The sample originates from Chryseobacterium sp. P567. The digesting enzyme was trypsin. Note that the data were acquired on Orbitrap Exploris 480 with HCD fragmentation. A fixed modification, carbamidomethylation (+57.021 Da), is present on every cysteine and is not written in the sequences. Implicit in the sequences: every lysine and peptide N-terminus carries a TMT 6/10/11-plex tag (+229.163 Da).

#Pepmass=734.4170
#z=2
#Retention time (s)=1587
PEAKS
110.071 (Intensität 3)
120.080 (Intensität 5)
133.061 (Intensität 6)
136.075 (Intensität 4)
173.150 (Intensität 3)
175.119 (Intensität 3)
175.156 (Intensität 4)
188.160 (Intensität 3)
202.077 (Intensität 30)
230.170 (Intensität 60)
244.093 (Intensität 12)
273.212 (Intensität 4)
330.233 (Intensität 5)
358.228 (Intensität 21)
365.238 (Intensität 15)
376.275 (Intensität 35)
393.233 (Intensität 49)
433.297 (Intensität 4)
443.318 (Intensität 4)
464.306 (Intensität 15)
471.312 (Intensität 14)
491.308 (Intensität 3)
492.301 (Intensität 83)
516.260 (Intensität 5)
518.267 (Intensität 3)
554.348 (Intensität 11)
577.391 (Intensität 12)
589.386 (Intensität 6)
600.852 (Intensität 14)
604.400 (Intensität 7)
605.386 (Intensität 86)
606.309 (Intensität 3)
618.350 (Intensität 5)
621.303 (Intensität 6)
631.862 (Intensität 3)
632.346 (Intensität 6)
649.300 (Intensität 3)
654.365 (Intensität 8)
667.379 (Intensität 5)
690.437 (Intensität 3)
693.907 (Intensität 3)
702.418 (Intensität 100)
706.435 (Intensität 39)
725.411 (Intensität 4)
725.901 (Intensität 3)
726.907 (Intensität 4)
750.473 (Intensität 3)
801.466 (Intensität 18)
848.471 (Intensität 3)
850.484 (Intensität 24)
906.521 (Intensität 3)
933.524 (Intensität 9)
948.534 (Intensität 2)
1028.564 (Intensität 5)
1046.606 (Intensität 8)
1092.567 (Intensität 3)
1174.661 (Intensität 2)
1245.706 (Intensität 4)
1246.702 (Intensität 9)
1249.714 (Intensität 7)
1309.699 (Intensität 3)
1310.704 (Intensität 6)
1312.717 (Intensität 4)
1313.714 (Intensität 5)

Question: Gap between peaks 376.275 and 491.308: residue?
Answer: The difference is 115.033, which corresponds to aspartate (D), residue mass 115.027.

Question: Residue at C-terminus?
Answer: Lysine, written K.

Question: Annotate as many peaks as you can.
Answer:
136.075	Imm-Y
230.170	intact tag
330.233	a1
358.228	b1
376.275	y1
443.318	a2
471.312	b2
491.308	y2
554.348	b3-CH4SO
618.350	b3
654.365	y3
702.418	p-CH4SO++
725.411	p-H2O++
725.901	p-NH3++
750.473	b5-CH4SO
850.484	y5
933.524	y6-CH4SO
1028.564	b7-CH4SO
1046.606	y7-CH4SO
1092.567	b7

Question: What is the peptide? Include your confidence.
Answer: QLM(+15.99)PVYDK
Est. probability: 99%
Next best: none

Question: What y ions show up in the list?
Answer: y1, y2, y3 and y5.

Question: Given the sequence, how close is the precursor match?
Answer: The theoretical m/z is 734.4177, which gives an error of -1.0 ppm.

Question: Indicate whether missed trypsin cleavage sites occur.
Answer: No missed sites.